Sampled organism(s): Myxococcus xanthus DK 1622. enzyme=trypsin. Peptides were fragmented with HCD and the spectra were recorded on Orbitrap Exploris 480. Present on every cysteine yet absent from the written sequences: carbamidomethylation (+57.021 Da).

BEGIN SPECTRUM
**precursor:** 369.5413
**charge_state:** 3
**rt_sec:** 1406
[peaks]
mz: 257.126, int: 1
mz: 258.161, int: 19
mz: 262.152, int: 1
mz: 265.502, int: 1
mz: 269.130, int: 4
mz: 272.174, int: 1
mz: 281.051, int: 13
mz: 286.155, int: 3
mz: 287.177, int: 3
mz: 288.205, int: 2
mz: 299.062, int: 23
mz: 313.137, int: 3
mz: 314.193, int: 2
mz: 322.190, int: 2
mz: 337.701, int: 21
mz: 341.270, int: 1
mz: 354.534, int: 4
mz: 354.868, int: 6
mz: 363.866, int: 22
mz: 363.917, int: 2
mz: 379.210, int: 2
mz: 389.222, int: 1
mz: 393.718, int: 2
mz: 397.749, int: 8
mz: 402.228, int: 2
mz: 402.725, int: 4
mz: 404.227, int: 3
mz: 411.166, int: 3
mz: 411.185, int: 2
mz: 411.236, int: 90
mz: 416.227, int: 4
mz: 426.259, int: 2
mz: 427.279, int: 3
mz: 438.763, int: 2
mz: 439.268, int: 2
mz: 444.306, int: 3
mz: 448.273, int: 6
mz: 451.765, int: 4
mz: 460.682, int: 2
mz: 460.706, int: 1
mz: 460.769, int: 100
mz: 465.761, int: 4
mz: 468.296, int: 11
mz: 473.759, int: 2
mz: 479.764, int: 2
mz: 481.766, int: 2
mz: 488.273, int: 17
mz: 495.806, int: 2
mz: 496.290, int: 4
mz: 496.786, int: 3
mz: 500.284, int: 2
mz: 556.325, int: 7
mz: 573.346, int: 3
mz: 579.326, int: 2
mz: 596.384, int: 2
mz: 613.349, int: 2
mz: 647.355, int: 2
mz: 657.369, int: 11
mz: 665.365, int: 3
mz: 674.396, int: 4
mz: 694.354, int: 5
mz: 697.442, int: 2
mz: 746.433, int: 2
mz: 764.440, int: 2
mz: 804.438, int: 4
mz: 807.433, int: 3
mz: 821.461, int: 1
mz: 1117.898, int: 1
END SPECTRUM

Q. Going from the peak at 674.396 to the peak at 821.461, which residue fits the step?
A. Taking the difference yields 147.065, in agreement with phenylalanine (F), residue mass 147.068.

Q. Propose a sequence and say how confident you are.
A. WVFTELRR
Estimated confidence: very high
Could also be: none in contention

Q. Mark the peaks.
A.
m/z 444.306: y3
m/z 573.346: y4
m/z 287.177: y4^2+
m/z 674.396: y5
m/z 337.701: y5^2+
m/z 821.461: y6
m/z 411.236: y6^2+
m/z 460.769: y7^2+
m/z 286.155: b2
m/z 314.193: y2-NH3
m/z 427.279: y3-NH3
m/z 556.325: y4-NH3
m/z 657.369: y5-NH3
m/z 804.438: y6-NH3
m/z 402.228: y6-H2O^2+
m/z 402.725: y6-NH3^2+
m/z 451.765: y7-H2O^2+
m/z 258.161: a2
m/z 363.866: precursor-NH3^3+
m/z 500.284: TELR internal

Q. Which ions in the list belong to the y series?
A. y3, y4, y5, y6 and y7.

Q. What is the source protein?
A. Sigma-54 dependent transcriptional regulator, Fis family (MXAN_4899, Q1D2R7), residues 145 to 152.